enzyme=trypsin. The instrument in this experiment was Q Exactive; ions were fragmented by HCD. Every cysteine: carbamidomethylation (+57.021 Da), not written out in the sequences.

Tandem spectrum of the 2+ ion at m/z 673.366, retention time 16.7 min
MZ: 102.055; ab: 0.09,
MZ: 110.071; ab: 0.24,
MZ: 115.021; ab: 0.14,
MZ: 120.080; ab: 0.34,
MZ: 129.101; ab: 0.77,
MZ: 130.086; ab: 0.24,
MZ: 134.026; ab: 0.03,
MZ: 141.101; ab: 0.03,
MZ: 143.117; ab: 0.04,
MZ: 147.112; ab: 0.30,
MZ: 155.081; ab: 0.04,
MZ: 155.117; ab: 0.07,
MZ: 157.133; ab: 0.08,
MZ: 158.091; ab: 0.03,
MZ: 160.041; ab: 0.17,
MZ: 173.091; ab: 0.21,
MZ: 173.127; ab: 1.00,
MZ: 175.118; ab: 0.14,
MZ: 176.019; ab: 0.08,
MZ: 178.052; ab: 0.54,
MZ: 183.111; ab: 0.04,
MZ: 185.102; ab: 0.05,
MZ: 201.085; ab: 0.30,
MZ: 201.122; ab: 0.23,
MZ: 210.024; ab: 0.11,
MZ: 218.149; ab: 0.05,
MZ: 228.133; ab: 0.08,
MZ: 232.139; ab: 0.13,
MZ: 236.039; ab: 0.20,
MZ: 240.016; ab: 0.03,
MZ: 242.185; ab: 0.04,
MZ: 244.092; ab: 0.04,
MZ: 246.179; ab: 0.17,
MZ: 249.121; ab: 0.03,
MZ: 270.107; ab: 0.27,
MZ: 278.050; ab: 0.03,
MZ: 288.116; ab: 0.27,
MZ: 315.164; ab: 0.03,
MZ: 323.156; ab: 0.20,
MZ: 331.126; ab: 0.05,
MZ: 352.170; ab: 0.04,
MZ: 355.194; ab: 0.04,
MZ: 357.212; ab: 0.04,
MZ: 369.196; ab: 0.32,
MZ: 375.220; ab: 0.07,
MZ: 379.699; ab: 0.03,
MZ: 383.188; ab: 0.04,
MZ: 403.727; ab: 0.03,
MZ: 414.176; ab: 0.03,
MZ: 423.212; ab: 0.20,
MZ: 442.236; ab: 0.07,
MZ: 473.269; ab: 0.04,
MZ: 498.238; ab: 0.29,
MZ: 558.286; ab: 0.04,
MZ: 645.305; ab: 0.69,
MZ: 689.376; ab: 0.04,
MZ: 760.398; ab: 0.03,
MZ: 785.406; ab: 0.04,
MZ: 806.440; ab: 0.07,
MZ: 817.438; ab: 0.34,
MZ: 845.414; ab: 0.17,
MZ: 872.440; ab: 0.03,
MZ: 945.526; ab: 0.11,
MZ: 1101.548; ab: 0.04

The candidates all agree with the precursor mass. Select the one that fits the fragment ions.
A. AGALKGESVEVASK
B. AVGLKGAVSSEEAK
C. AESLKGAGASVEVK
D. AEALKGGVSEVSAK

Which one? C, AESLKGAGASVEVK. Counting the matched b and y ions gives 1 for A, 3 for B, 11 for C and 3 for D.

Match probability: 99%
Peak annotations:
129.10 → y1-H2O
817.44 → y9
147.11 → y1
201.09 → b2
288.12 → b3
270.11 → b3-H2O
130.09 → y1-NH3
173.09 → a2
246.18 → y2
945.53 → y10
102.06 → Imm-E
375.22 → y3
383.19 → b4-H2O
785.41 → b9
689.38 → y7
473.27 → y10²⁺
357.21 → y3-H2O
872.44 → b10
315.16 → internal-GASV